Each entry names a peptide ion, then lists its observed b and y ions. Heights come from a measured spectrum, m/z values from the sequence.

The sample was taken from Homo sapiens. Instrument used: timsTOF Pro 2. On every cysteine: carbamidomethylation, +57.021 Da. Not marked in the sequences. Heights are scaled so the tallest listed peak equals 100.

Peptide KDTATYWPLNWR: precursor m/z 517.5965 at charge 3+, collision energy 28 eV
343.193	71	y5++
416.214	63	b4
433.706	62	b7++
475.241	56	y3
517.262	50	b5
588.325	59	y4
680.325	48	b6
685.378	100	y5
866.404	35	b7
871.457	35	y6

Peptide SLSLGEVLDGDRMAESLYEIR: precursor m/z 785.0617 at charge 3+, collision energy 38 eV
288.155	44	b3
401.239	14	b4
458.261	40	b5
580.309	46	y4
587.304	34	b6
621.820	30	b12++
691.840	33	y11++
693.393	25	y5
720.351	29	y12++
722.859	45	b14++
777.865	43	y13++
780.425	27	y6
834.406	40	y14++
883.941	49	y15++
909.468	34	y7
948.462	41	y16++
976.973	37	y17++
980.505	26	y8
1033.491	52	b19++
1033.515	14	y18++
1077.031	100	y19++

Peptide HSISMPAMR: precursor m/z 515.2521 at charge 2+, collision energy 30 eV
338.182	94	b3
425.214	60	b4
474.249	58	y4
556.255	99	b5
605.290	51	y5
692.322	100	y6
805.406	89	y7
892.438	75	y8

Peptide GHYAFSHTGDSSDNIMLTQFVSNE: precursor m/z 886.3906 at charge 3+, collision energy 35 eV
349.135	55	y3
448.204	93	y4
451.201	52	b8++
595.272	57	y5
723.331	55	y6
738.792	74	b14++
795.334	60	b15++
800.347	52	b7
824.378	25	y7
860.855	44	b16++
917.397	73	b17++
937.463	86	y8
967.921	56	b18++
1031.950	62	b19++
1068.503	34	y9
1105.484	6	b20++
1155.018	100	b21++
1198.534	45	b22++
1255.556	27	b23++
1497.689	34	y13

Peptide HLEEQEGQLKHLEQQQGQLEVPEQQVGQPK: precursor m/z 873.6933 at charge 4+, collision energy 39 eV
244.166	70	y2
505.767	100	y9++
555.301	96	y10++
619.822	76	y11++
637.294	70	b5
656.373	89	y6
784.431	94	y7
913.474	49	y8
914.453	67	b15++
951.417	80	b8
1006.993	73	b17++
1010.527	58	y9
1109.595	70	y10
1127.564	62	b19++
1192.085	70	b20++
1214.633	38	y21++
1238.638	8	y11
1241.620	46	b21++

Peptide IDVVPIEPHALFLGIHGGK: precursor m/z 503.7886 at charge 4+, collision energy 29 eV
328.187	52	b3
398.215	4	y4
511.299	45	y5
568.320	26	y6
575.330	67	y11++
623.856	100	y12++
681.404	39	y7
744.920	45	y14++
793.446	53	y15++
828.473	48	y8
842.980	39	y16++
941.557	30	y9
1012.594	40	y10

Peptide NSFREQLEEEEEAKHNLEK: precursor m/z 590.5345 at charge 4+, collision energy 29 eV
381.680	70	b6++
389.239	100	y3
503.282	25	y4
549.283	13	y9++
613.804	63	y10++
634.294	38	b5
640.341	53	y5
678.326	83	y11++
742.847	51	y12++
762.353	39	b6
768.436	96	y6
799.389	53	y13++
839.473	39	y7
875.437	44	b7
1097.559	11	y9